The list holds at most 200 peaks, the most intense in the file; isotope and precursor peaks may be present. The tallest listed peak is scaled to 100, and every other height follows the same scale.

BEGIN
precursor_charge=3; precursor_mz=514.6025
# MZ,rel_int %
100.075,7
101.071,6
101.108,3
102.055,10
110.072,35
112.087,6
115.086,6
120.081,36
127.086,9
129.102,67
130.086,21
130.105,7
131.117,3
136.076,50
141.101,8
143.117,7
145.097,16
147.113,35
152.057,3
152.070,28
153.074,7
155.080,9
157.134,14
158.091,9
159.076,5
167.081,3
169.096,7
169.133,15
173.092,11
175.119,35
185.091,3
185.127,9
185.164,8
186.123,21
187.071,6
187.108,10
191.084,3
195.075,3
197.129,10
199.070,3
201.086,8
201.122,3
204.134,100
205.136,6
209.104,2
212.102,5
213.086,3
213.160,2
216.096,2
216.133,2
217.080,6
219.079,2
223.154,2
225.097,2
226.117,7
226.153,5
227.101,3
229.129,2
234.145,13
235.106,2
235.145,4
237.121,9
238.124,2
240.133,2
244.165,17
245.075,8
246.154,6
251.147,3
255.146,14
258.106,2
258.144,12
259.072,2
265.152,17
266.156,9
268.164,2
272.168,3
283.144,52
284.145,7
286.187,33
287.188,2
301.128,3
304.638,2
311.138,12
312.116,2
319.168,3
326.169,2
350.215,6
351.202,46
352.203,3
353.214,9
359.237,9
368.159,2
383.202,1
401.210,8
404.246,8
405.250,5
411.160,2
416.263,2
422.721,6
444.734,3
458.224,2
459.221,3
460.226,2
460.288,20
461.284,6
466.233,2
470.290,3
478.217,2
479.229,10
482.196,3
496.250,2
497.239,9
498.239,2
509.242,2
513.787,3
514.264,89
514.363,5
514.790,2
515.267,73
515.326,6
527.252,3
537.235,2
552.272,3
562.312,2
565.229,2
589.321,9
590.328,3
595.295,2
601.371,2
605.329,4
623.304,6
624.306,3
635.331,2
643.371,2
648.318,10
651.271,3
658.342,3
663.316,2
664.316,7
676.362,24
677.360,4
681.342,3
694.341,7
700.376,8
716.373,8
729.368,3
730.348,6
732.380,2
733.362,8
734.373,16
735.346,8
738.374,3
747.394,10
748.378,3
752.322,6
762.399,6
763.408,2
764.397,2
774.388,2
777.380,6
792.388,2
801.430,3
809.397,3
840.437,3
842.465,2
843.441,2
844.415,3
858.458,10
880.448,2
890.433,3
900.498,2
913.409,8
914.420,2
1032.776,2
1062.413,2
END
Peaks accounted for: {"175.119": "y1 +R", "246.154": "y2 +A", "359.237": "y3 +L", "460.288": "y4 +T", "589.321": "y5 +E", "676.362": "y6 +S", "747.394": "y7 +A", "213.160": "b2 +VI", "350.215": "b3 +H", "552.272": "b5 +SD", "623.304": "b6 +A", "694.341": "b7 +A", "158.091": "y1-NH3", "229.129": "y2-NH3", "658.342": "y6-H2O", "777.380": "b8-H2O", "185.164": "a2", "102.055": "imm(E)", "110.072": "imm(H)", "112.087": "imm(R-NH3)", "590.328": "y5 isotope", "624.306": "b6 isotope", "677.360": "y6 isotope"}
Interpretation: VIHSDAATASETLAR
Estimated confidence: almost certain
Theoretical neutral mass: 1540.7845 Da
Mass error: +0.7 ppm
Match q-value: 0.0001
Protein: Dynactin subunit (NCU16400, V5IQ39)
Residues: 362-376
Organism: Neurospora crassa
Order taken from the database: V1-I2, S4-D5

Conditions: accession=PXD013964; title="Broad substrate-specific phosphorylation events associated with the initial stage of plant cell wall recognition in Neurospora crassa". The sample derives from Neurospora crassa. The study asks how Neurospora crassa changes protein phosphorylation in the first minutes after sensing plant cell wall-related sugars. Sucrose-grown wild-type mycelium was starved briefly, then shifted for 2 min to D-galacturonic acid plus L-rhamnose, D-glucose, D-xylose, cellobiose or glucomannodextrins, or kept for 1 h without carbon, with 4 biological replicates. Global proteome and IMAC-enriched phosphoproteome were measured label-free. Sample details: strain: FGSC 2489; genotype: wild type; medium: Vogel's salts, pre-grown on 2% sucrose; treatment: glucomannodextrins; dose: 2 mM; time: 2 minute. Enzyme: trypsin. The instrument used was Q Exactive.